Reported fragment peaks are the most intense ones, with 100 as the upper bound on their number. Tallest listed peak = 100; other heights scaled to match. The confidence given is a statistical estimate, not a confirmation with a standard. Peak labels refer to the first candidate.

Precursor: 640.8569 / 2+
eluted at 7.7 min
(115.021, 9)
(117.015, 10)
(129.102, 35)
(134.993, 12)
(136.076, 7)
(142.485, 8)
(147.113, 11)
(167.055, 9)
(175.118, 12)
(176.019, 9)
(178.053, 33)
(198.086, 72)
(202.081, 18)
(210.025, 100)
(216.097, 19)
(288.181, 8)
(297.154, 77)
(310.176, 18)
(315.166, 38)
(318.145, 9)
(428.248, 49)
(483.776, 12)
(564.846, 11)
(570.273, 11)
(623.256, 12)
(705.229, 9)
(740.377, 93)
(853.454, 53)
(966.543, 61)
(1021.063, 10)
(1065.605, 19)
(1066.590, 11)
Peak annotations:
- 175.118: y1
- 570.273: y5
- 740.377: y7
- 853.454: y8
- 966.543: y9
- 483.776: y9++
- 1065.605: y10
- 216.097: b2
- 315.166: b3
- 428.248: b4
- 198.086: b2-H2O
- 297.154: b3-H2O
What it could be:
1) (+57.02)-GTVIIVANHGSR (prob. 0.70)
Precursor neutral mass: 1279.699 Da

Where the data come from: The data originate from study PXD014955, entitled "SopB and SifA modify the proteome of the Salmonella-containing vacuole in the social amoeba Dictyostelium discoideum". The study's record names Dictyostelium discoideum and Salmonella enterica subsp. enterica serovar Typhimurium str. 14028S. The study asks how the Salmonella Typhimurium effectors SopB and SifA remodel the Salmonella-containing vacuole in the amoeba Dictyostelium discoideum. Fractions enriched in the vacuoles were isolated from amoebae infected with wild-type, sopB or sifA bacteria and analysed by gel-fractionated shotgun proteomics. The sample: fraction: gel slice 5. Digestion enzyme: trypsin. Instrument: Q Exactive; fragmentation: HCD.